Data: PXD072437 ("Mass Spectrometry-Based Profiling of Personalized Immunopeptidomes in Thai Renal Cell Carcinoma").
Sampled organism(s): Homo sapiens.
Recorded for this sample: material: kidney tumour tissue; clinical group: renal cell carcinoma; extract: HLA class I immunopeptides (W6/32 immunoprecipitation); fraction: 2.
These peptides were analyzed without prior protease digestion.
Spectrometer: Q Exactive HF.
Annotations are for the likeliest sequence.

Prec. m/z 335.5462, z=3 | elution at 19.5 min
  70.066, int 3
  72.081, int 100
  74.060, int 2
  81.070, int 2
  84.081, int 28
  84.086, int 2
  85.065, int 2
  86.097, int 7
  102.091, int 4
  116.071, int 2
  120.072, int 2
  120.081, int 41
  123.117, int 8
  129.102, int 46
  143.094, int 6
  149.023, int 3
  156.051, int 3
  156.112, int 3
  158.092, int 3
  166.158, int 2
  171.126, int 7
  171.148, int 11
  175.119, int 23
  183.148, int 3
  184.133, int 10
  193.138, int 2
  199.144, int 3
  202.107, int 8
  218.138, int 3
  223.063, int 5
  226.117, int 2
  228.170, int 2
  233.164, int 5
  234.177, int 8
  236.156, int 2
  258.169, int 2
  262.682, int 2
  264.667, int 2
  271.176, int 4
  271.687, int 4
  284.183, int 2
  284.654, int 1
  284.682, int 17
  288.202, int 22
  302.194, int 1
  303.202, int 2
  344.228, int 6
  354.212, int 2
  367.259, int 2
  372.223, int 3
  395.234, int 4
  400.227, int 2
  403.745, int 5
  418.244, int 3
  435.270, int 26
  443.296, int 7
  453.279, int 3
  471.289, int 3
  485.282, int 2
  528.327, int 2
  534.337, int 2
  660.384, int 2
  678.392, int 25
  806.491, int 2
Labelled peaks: [(175.119, "y1"), (288.202, "y2"), (435.270, "y3"), (218.138, "y3^2"), (534.337, "y4"), (678.392, "y6"), (806.491, "y7"), (403.745, "y7^2"), (453.279, "y8^2"), (199.144, "b2"), (471.289, "b5"), (158.092, "y1-17"), (271.176, "y2-17"), (418.244, "y3-17"), (660.384, "y6-18"), (395.234, "y7-17^2"), (171.148, "a2"), (443.296, "a5"), (228.170, "internal-VK"), (372.223, "internal-VKGS"), (72.081, "V immonium"), (84.081, "K-17 immonium"), (86.097, "L/I immonium"), (120.081, "F immonium")]
Best candidate: VVKGSVFLR
Assignment confidence: 99%
Mods: none
Mass error: -1.1 ppm
Matched intensity: 64%
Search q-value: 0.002